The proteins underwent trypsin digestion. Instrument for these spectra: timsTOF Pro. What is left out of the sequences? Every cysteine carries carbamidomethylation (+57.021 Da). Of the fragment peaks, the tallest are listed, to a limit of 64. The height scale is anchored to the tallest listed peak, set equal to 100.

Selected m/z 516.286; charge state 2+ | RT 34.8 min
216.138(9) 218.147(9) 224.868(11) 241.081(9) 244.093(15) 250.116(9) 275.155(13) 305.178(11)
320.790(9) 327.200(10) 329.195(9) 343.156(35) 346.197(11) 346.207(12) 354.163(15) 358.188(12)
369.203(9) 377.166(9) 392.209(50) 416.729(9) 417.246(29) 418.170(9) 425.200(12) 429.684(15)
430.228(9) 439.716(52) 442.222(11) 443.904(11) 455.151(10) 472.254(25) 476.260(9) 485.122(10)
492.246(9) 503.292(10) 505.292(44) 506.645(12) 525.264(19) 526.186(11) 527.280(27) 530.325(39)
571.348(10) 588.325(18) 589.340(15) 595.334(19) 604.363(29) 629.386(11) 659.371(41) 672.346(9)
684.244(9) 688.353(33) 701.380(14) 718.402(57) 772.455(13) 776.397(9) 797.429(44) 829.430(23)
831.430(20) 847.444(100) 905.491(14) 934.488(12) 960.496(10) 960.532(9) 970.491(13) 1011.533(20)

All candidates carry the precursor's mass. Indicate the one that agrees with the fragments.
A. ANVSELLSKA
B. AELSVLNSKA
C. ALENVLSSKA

ALENVLSSKA, labeled C. Looking at matched b and y ions, we get 3 for A, 4 for B and 9 for C.

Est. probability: 99%
Ion assignments: y2 = 218.147 | y3 = 305.178 | internal NVL = 327.200 | internal ENV = 343.156 | y4 = 392.209 | y9-17^2 = 472.254 | y5 = 505.292 | b5 = 527.280 | y6 = 604.363 | y7-17 = 701.380 | y7 = 718.402 | y8-18 = 829.430 | y8 = 847.444 | y9 = 960.532